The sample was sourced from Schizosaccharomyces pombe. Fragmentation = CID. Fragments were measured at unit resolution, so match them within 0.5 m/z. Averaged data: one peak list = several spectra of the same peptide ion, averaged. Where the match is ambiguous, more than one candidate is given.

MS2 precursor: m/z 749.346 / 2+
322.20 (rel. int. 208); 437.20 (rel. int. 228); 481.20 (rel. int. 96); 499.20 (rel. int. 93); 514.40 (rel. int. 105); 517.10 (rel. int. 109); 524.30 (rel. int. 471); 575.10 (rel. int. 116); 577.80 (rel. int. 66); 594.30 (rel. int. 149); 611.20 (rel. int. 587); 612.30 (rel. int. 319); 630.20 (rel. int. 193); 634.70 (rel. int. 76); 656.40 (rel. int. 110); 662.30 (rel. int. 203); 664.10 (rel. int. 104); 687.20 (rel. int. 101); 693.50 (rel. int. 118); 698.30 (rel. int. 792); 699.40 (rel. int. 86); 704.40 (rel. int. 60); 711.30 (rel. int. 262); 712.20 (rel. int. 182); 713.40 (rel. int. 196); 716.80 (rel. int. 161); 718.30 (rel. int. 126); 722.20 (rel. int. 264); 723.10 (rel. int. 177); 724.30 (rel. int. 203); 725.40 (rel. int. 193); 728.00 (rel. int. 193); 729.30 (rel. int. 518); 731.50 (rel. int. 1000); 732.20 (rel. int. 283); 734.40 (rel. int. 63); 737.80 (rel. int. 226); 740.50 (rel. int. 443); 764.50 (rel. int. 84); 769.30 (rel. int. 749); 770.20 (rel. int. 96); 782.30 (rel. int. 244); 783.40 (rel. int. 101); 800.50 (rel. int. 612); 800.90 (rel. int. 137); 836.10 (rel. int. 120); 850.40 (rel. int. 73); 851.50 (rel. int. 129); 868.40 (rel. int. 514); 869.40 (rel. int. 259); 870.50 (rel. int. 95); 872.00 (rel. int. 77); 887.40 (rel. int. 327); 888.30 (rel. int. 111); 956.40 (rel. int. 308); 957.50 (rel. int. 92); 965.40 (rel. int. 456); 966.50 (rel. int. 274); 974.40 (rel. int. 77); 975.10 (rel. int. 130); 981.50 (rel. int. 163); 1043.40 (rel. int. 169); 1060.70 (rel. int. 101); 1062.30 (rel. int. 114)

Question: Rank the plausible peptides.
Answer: DAQTTLVASSSDM[+15.9949]R, confident, 99%

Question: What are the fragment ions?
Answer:
y2	322.20
y3	437.20
y4	524.30
y5	611.20
y6	698.30
y7	769.30
y8	868.40
y9	981.50
y12++	656.40
b5	517.10
b6	630.20
b7	729.30
b8	800.50
b9	887.40
b10	974.40
y8-H2O	850.40
b5-H2O	499.20
b7-H2O	711.30
p-H2O++	740.50
y6 iso1	699.40
y7 iso1	770.20
y8 iso1	869.40
b9 iso1	888.30

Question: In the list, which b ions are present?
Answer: b5, b6, b7, b8, b9 and b10.

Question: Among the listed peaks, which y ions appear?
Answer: y2, y3, y4, y5, y6, y7, y8, y9 and y12.

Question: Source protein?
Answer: Nucleoporin nup82 (nup82, Q9P382), residues 755 to 768.